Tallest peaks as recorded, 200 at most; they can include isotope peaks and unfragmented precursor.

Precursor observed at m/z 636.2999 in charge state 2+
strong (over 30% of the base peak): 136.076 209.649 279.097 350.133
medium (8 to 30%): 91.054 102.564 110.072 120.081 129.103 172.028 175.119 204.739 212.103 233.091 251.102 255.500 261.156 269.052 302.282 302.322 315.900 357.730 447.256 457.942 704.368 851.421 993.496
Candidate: YDAAFEQSVNK
How sure: near certain
Chemical formula: C56H82N14O20
Theoretical neutral mass: 1270.5830 Da
Intensity explained: 57%
Order not fixed by the main ion series: Y1-D2, E6-Q7, S8-V9, N10-K11
Peaks accounted for: imm. F 120.081, y1-H2O 129.103, imm. Y 136.076, a2 251.102, y2 261.156, b2 279.097, b3 350.133, y4 447.256, y6 704.368, y7 851.421, y9 993.496

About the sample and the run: Organisms in this study: Hordeum vulgare and Rhizopus arrhizus. Conditions of this sample: treatment: solid-state fermentation with Rhizopus oryzae; material: brewer's spent grain. Protein digestion was performed with trypsin. Tandem mass spectra were obtained on Q Exactive HF by means of HCD fragmentation.